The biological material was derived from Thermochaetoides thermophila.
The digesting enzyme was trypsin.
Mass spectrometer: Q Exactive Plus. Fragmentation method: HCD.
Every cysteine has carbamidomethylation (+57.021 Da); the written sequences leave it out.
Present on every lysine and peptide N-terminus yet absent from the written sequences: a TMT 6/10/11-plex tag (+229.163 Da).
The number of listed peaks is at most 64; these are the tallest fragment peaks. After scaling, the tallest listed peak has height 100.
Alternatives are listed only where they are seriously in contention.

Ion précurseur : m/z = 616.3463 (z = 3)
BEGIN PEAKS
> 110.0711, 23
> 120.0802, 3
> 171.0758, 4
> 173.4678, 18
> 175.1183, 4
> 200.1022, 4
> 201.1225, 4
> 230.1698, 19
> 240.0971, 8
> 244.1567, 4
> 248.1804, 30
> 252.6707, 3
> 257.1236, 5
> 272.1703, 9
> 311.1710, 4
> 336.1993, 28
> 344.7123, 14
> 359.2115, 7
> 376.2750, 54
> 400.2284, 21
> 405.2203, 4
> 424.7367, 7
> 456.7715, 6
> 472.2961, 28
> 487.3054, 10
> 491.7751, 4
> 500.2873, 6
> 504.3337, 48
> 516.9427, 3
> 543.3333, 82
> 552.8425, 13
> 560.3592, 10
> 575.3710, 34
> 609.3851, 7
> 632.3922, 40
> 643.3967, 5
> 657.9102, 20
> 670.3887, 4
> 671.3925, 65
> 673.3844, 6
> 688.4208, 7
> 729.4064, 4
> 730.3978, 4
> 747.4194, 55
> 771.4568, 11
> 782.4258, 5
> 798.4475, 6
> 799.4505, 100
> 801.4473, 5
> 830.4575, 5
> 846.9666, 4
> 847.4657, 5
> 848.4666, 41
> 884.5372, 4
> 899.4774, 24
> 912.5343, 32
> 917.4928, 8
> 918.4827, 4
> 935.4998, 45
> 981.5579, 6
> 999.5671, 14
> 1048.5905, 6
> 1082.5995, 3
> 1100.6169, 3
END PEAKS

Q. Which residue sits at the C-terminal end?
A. K = lysine.

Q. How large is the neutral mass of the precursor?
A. Multiplying (m/z − 1.00728) by 3 gives a neutral mass of 1846.017 Da.

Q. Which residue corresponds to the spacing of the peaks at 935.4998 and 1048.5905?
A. The match is leucine or isoleucine (L/I): gap 113.0907, residue mass 113.0841.

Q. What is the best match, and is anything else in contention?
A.
1. ELAQQLSTN(deam)GAQK [0.99]

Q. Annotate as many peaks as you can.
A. 200.10: AQ internal | 201.12: LS internal | 230.17: intact tag | 244.16: y2-NH3(2+) | 252.67: y2(2+) | 257.12: QQ internal | 359.21: b1 | 376.28: y1 | 424.74: y6(2+) | 472.30: b2 | 487.31: y2-NH3 | 504.33: y2 | 543.33: b3 | 575.37: y3 | 632.39: y4 | 643.40: a4 | 671.39: b4 | 730.40: y5-NH3 | 747.42: y5 | 771.46: a5 | 782.43: b5-NH3 | 799.45: b5 | 830.46: y6-H2O | 848.47: y6 | 884.54: a6 | 912.53: b6 | 917.49: y7-H2O | 935.50: y7 | 981.56: b7-H2O | 999.57: b7 | 1048.59: y8 | 1082.60: b8-H2O | 1100.62: b8